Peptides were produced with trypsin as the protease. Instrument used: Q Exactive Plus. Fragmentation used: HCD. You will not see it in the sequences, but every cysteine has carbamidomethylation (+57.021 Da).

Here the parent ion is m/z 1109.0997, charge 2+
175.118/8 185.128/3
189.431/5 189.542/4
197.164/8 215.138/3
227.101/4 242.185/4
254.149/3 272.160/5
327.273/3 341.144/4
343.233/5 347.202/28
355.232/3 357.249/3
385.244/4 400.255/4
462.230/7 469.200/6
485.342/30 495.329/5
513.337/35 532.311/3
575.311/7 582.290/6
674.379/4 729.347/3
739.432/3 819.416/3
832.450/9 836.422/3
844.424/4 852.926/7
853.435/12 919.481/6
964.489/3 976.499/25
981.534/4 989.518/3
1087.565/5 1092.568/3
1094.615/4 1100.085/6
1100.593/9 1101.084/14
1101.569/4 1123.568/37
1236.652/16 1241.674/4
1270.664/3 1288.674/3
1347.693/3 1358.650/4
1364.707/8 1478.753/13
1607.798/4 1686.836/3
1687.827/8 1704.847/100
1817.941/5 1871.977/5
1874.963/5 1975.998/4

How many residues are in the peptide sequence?
It contains 21 residues.

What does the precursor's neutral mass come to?
2216.185 Da, i.e. (m/z − 1.00728) × 2.

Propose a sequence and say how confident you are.
KITGLPENQIFGSGTVLDTAR
Match confidence: very strong
Lower-ranked matches: none in contention

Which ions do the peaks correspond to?
- y16+, 1704.847
- y11+, 1123.568
- b5+, 513.337
- a5+, 485.342
- y3+, 347.202
- y10+, 976.499
- y12+, 1236.652
- y14+, 1478.753
- y16++ M+1, 853.435
- parent-H2O++ M+1, 1100.593
- y8+, 832.450
- y1+, 175.118
- y13+, 1364.707
- y16-NH3+, 1687.827
- y16++, 852.926
- y4+, 462.230
- y5+, 575.311
- y9+, 919.481
- int. PENQ, 469.200
- int. PENQI, 582.290
- parent-H2O++, 1100.085
- b5-H2O+, 495.329
- int. ITG, 272.160
- y18+, 1874.963
- b3+, 343.233
- y17+, 1817.941
- int. PE, 227.101
- b2+, 242.185
- int. PEN, 341.144
- y15+, 1607.798
- b10+, 1094.615
- int. ITGL, 385.244
- y6+, 674.379
- b9+, 981.534
- y19+, 1975.998
- b4+, 400.255
- b11+, 1241.674
- y16-H2O+, 1686.836
- b7+, 739.432
- int. IT, 215.138
- int. ITG-H2O, 254.149
- y13-NH3+, 1347.693

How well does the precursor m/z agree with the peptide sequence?
Against the calculated m/z of 1109.0973, the error is +2.1 ppm.